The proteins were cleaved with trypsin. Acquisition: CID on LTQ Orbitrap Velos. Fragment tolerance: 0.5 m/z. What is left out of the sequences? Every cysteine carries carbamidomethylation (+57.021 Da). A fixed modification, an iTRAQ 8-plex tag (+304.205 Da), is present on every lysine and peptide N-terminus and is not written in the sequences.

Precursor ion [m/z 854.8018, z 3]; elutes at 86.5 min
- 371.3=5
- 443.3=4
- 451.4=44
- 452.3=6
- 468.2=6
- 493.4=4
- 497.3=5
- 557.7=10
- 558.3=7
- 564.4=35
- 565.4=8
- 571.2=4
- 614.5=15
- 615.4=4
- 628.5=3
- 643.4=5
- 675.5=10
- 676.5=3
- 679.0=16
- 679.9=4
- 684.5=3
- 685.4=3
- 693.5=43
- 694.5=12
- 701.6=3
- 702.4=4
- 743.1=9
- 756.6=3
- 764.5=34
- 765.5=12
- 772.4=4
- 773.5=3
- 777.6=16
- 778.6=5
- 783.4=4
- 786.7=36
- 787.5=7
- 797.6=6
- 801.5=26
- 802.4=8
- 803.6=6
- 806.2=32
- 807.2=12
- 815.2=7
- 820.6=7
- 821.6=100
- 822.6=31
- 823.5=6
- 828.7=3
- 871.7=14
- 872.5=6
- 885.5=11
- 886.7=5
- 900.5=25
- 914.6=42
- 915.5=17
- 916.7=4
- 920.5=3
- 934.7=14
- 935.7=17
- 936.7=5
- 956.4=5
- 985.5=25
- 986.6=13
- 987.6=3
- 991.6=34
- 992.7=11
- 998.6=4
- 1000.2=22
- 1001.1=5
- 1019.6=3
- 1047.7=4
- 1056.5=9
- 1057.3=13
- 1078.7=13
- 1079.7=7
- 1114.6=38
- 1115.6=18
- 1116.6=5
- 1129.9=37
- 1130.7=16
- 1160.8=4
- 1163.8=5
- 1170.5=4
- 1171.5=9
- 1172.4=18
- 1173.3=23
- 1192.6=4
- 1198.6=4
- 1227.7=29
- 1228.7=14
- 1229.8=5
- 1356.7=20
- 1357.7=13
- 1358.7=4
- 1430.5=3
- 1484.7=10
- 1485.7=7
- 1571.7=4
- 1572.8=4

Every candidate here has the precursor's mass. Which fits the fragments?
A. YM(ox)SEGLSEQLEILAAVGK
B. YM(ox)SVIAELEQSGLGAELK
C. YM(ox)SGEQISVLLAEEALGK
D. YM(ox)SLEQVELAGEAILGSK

YM(ox)SVIAELEQSGLGAELK, choice B.

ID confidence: confident
Assigned peaks:
451.4	y1
564.4	y2
693.5	y3
764.5	y4
821.6	y5
934.7	y6
991.6	y7
1078.7	y8
702.4	b3
801.5	b4
914.6	b5
985.5	b6
1114.6	b7
1227.7	b8
614.5	b8^2+
1356.7	b9
679.0	b9^2+
1484.7	b10
743.1	b10^2+
786.7	b11^2+
871.7	b13^2+
935.7	b15^2+
1000.2	b16^2+
1056.5	b17^2+
675.5	y3-H2O
783.4	b4-H2O
777.6	b11-H2O^2+
806.2	b12-H2O^2+
452.3	y1 13C
565.4	y2 13C
694.5	y3 13C
765.5	y4 13C
802.4	b4 13C
822.6	y5 13C
915.5	b5 13C
986.6	b6 13C
992.7	y7 13C
1079.7	y8 13C
1115.6	b7 13C
1228.7	b8 13C
1357.7	b9 13C
1485.7	b10 13C